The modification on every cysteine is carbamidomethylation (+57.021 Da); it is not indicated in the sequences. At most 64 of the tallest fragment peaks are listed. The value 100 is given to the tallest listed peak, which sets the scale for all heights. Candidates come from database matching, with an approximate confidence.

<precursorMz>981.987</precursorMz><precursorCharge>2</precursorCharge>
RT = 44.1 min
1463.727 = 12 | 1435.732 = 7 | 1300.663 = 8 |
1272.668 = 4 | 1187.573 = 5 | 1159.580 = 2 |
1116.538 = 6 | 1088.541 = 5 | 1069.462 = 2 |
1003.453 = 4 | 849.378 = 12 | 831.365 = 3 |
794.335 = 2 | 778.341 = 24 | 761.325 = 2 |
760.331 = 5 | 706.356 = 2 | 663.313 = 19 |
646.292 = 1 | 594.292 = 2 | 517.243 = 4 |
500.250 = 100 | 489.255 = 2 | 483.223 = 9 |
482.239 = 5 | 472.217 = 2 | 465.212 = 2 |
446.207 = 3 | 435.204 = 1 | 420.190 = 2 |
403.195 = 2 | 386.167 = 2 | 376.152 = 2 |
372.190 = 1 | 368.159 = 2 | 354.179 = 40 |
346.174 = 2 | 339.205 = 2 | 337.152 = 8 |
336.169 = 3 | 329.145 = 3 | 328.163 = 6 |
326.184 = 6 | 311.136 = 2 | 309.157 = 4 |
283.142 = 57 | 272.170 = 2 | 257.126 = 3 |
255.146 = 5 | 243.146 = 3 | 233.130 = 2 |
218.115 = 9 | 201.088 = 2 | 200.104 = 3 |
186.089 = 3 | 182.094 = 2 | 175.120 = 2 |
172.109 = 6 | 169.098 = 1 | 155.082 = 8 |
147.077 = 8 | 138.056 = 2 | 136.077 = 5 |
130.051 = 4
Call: EVDRYDAPGIALYPGQAQ 0.99
Elemental formula: C87H131N23O29
Monoisotopic mass: 1961.9483 Da
Explained intensity: 85%
Bonds covered: 13 of 17
Species: Homo sapiens
Precursor neutral mass: 1961.959 Da
Order not shown by the fragments: E1-R4, P8-G9
Peaks accounted for: 130.051 y1-NH3 | 136.077 immonium Y | 147.077 y1 | 155.082 PG internal | 169.098 AP internal | 186.089 GQ internal | 200.104 y2-H2O | 201.088 y2-NH3 | 218.115 y2 | 257.126 GQA internal | 283.142 PGQ internal | 328.163 y3-H2O | 329.145 y3-NH3 | 339.205 APGI internal | 346.174 y3 | 354.179 PGQA internal | 386.167 y4-NH3 | 403.195 y4 | 435.204 DRY internal | 446.207 YPGQ internal | 482.239 b4-H2O | 483.223 b4-NH3 | 500.250 b4 | 594.292 b11++ | 646.292 b5-NH3 | 663.313 b5 | 760.331 b6-H2O | 778.341 b6 | 831.365 b7-H2O | 849.378 b7 | 1003.453 b9 | 1088.541 a10 | 1116.538 b10 | 1159.580 a11 | 1187.573 b11 | 1272.668 a12 | 1300.663 b12 | 1435.732 a13 | 1463.727 b13

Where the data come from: Taxonomy: Homo sapiens. The method of fragmentation was HCD.